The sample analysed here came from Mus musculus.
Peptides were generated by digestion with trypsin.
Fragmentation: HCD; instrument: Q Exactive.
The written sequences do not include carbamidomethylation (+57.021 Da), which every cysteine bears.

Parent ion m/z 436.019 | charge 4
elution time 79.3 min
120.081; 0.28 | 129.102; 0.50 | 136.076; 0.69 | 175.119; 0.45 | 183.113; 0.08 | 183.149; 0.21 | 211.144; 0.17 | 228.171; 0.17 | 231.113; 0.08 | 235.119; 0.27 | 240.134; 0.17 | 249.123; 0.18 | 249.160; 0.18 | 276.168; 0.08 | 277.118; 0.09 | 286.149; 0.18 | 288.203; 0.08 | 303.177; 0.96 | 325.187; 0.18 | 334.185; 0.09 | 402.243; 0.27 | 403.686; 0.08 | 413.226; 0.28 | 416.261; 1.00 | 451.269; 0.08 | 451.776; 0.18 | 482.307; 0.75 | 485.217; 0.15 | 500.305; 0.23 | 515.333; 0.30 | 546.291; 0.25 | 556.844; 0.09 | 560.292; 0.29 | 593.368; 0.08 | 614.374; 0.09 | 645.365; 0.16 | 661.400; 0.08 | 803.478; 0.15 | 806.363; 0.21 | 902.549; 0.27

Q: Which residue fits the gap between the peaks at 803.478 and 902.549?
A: Between the peaks lies a gap of 99.071, matching valine (V), for which the residue mass is 99.068.

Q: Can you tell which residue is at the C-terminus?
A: R (arginine).

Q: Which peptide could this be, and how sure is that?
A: VKEVLPHVPLNVIQR
Confidence: 99%
Other candidates: -

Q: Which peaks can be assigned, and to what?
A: y1 = 175.119, b2-NH3 = 211.144, b2 = 228.171, int. PH = 235.119, y2-NH3 = 286.149, y2 = 303.177, int. PLN = 325.187, int. PHV = 334.185, b7++ = 402.243, y3 = 416.261, b8++ = 451.776, b9++ = 500.305, y4 = 515.333, b10++ = 556.844, b7 = 803.478, b8 = 902.549

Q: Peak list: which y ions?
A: y1, y2, y3 and y4.

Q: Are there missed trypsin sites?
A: 1 missed: after K2.

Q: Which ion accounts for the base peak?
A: For m/z 416.261, the assignment is y3: the last 3 residues (IQR), charge 1+.

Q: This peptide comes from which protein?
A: Lipid droplet-regulating VLDL assembly factor AUP1 (Aup1, P70295), residues 304 to 318.